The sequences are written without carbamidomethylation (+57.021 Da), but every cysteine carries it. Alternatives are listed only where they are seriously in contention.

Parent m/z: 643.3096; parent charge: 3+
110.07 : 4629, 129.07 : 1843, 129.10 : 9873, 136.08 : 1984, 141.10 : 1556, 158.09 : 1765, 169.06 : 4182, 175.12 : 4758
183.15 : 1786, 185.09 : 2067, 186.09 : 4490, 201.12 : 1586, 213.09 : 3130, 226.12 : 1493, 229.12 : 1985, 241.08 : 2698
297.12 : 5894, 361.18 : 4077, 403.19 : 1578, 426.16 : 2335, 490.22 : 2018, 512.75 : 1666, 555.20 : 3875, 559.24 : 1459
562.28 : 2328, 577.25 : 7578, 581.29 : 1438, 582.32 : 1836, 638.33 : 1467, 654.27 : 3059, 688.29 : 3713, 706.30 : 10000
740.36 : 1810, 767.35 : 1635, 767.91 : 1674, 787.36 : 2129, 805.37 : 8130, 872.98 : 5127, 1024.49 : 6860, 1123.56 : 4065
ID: (pyro)-EGQEEVLKEVVESEGER
Confidence: 0.75
Peak labels: 158.09 y1-NH3, 169.06 b2, 175.12 y1, 186.09 GQ internal, 201.12 EV-CO internal, 229.12 EV internal, 297.12 b3, 361.18 y3, 403.19 y7²⁺, 426.16 b4, 490.22 y4, 512.75 b9²⁺, 555.20 b5, 559.24 y5-H2O, 562.28 b10²⁺, 577.25 y5, 581.29 y10²⁺, 654.27 b6, 688.29 y6-H2O, 706.30 y6, 767.35 b7, 787.36 y7-H2O, 805.37 y7, 1024.49 b9, 1123.56 b10

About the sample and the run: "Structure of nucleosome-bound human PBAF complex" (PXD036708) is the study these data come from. The sample analysed here came from Homo sapiens. Digestion protease: trypsin. Instrument = Q Exactive; fragmentation = HCD.